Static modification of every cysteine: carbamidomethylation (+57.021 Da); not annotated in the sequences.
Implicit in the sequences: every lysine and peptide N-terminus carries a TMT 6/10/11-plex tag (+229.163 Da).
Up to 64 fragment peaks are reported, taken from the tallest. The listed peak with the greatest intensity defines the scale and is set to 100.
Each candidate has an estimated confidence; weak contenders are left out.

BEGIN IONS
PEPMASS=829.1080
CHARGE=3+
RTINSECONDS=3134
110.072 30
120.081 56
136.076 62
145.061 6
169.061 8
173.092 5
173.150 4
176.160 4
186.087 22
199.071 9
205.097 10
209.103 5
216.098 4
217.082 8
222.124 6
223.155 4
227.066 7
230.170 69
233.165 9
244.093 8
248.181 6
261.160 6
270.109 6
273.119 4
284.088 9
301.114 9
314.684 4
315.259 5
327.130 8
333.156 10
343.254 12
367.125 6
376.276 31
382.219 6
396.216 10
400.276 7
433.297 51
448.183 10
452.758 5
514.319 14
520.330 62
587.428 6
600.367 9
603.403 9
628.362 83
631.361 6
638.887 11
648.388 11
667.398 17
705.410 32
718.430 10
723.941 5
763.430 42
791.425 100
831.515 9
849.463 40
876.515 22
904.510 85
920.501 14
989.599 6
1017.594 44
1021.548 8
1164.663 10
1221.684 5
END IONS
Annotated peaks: 376.276 [y1] | 433.297 [y2] | 520.330 [y3] | 648.388 [y4] | 705.410 [y5] | 849.463 [y7] | 920.501 [y8] | 1021.548 [y9] | 343.254 [b1] | 400.276 [b2] | 514.319 [b3] | 628.362 [b4] | 791.425 [b5] | 904.510 [b6] | 1017.594 [b7] | 1164.663 [b8] | 1221.684 [b9] | 631.361 [y4-NH3] | 315.259 [a1] | 600.367 [a4] | 763.430 [a5] | 876.515 [a6] | 989.599 [a7] | 145.061 [internal GS] | 173.092 [internal TA] | 186.087 [internal GQ] | 199.071 [internal DT-H2O] | 205.097 [internal FG] | 216.098 [internal QS] | 217.082 [internal DT] | 233.165 [internal IF-CO] | 244.093 [internal QD] | 261.160 [internal IF] | 273.119 [internal SGQ] | 301.114 [internal GQD] | 333.156 [internal FGQ] | 448.183 [internal FGQD] | 120.081 [immonium F] | 136.076 [immonium Y] | 230.170 [whole tag]
What it could be:
1. LGNNYIIFGQDTAGSGQSGK	99%
Modifications: only the fixed ones
Elemental formula: C103[13C]8H175N27[15N]2O35
Backbone bonds with an ion: 17 of 19
Protein: Serine-repeat antigen protein 5 (SERA5, Q9TY95)
Taxon: Plasmodium falciparum
Order taken from the database: Q10-D11, G14-S15

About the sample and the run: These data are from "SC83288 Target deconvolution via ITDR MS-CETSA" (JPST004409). This sample is of Plasmodium falciparum origin. Sample conditions: run type: fraction series; material: live cells; treatment: SC83288 dose series and vehicle (DMSO); thermal challenge temperature: 37 °C; TMT channels: 10-point SC83288 concentration range and DMSO; fraction: 8. Proteins were proteolysed with trypsin. Instrument: Q Exactive, HCD.